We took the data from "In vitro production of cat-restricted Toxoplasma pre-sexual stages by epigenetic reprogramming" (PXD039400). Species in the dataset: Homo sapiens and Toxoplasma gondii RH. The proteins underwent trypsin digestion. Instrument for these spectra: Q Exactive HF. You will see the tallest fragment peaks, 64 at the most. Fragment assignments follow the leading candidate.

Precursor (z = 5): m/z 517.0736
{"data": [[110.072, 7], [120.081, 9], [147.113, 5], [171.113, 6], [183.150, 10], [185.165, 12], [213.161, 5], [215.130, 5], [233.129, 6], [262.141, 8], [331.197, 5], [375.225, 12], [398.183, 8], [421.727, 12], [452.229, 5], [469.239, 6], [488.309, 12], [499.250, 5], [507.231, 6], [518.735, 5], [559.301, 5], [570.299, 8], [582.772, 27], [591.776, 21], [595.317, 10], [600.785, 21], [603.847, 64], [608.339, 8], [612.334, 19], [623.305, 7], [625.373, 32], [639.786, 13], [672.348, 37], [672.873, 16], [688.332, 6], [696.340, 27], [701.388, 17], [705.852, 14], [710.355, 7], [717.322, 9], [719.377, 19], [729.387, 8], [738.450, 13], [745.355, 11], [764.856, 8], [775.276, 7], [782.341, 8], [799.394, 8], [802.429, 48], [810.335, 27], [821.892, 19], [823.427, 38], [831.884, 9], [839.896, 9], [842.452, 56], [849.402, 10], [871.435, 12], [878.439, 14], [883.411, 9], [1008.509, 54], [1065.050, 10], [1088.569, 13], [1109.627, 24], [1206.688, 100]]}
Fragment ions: [(147.113, "y(1) +K"), (262.141, "y(2) +D"), (375.225, "y(3) +L"), (488.309, "y(4) +L"), (625.373, "y(5) +H"), (738.450, "y(6) +L"), (1109.627, "y(10)"), (1206.688, "y(11) +P"), (603.847, "y(11)++"), (802.429, "y(14)++ +PYH"), (1008.509, "y(18)++"), (1065.050, "y(19)++ +L"), (823.427, "y(24)+++"), (171.113, "b(2) +LG"), (688.332, "b(14)++"), (608.339, "y(5)-NH3"), (398.183, "int(HPY)"), (469.239, "int(PGSNL)"), (110.072, "imm. H")]
Best candidate: LGAGGPLGMSHPYHPGSNLLHLLDK, probability 99%
Formula: C116H181N33O32S | Calculated mass: 2580.3271 Da | Mass error: +1.7 ppm | Bond coverage: 13 of 24 | Species: Toxoplasma gondii | Residues the ladder does not order: A3-P6, G8-H11, P12-H14, G16-L19